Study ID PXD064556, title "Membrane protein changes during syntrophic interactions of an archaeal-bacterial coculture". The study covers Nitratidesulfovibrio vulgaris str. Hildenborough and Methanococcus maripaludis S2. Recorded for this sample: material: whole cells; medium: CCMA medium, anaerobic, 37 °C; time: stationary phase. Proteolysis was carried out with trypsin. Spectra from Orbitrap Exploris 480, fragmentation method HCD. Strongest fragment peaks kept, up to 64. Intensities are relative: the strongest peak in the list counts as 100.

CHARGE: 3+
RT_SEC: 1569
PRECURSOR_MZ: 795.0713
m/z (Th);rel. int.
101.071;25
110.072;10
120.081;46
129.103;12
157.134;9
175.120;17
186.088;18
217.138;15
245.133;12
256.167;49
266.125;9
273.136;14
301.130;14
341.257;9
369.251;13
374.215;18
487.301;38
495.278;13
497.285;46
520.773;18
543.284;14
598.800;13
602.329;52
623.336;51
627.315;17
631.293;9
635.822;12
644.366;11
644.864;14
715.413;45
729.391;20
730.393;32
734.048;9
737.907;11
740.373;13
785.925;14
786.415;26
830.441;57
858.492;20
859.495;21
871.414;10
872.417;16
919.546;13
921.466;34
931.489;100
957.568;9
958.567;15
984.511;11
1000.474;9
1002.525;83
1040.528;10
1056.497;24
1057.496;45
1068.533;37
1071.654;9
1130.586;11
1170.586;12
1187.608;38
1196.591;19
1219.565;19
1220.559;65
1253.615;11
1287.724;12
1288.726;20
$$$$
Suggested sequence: IMIHQPSGGFQGQATDIDIQAR
Confidence in the match: very high, 99%
Mods: none | Formula: C102H163N31O33S | Explained intensity: 55% | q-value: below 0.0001 | Protein: ATP-dependent Clp protease proteolytic subunit (clpP, Q72CE8) | Protein's organism: Nitratidesulfovibrio vulgaris | Precursor neutral mass: 2382.192 Da
Matched peaks: y8 (931.489), y9 (1002.525), y7 (830.441), y5 (602.329), b5 (623.336), imm F (120.081), y6 (715.413), y11 (1187.608), y4 (487.301), b10 (1068.533), b9 (921.466), imm Q (101.071), b11 (1196.591), y3 (374.215), int(QG) (186.088), y1 (175.120), b12 2+ (627.315), y17-NH3 2+ (872.417), a2 (217.138), b11 2+ (598.800), b4 (495.278), y11-NH3 (1170.586), b2 (245.133), y9-H2O (984.511), b12 (1253.615), y10 (1130.586), imm H (110.072), int(HQ) (266.125)
Probable second peptide in the scan: AALIYGQMNEPPGAR (2+), giving b3 (256.167), b4 (369.251), y5 (497.285), y7 (740.373), y8 (871.414), y10 (1056.497), y11 (1219.565)